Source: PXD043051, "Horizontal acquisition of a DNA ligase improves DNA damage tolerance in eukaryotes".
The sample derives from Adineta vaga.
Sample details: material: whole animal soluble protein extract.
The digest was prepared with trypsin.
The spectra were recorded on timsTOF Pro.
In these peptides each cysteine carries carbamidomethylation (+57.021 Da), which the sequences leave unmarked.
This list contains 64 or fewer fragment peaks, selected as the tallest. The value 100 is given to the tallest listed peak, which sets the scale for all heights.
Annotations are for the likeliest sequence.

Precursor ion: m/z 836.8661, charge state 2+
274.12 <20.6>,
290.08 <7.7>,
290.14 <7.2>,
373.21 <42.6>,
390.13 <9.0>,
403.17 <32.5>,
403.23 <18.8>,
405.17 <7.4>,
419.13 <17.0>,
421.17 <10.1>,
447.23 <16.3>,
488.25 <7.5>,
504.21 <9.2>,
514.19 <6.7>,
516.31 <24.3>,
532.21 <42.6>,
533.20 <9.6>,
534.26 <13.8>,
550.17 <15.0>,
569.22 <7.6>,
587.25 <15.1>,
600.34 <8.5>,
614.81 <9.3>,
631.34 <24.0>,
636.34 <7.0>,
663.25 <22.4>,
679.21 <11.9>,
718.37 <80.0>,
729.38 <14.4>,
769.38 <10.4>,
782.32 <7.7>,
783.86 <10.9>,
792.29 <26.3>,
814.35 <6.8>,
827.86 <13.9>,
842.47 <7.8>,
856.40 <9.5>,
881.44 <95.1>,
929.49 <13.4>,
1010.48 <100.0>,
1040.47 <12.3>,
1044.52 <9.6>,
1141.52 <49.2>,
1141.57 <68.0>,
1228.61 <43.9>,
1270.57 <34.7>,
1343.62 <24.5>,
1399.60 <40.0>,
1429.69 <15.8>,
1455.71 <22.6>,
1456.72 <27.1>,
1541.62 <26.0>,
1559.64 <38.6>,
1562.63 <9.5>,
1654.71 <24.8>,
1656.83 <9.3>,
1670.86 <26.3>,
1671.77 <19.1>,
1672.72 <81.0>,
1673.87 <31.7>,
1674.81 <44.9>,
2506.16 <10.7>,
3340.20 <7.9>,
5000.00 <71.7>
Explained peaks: 290.14 = y2, 403.23 = y3, 516.31 = y4, 631.34 = y5, 718.37 = y6, 881.44 = y7, 1010.48 = y8, 1141.52 = y9, 1270.57 = y10, 1399.60 = y11, 1559.64 = y12, 274.12 = b2, 403.17 = b3, 532.21 = b4, 663.25 = b5, 792.29 = b6, 1541.62 = y12-H2O, 514.19 = b4-H2O, 504.21 = a4, 827.86 = parent-H2O²⁺, 1672.72 = parent, 290.08 = int CE, 390.13 = int EEM, 419.13 = int CEE, 550.17 = int CEEM
Likeliest peptide: LCEEMEYSDLLDR
Reliability: high
Modifications: only the fixed ones
Formula: C69H109N17O27S2
Theoretical neutral mass: 1671.7120 Da
Measured neutral mass: 1671.718 Da
Residues the ladder does not order: D12-R13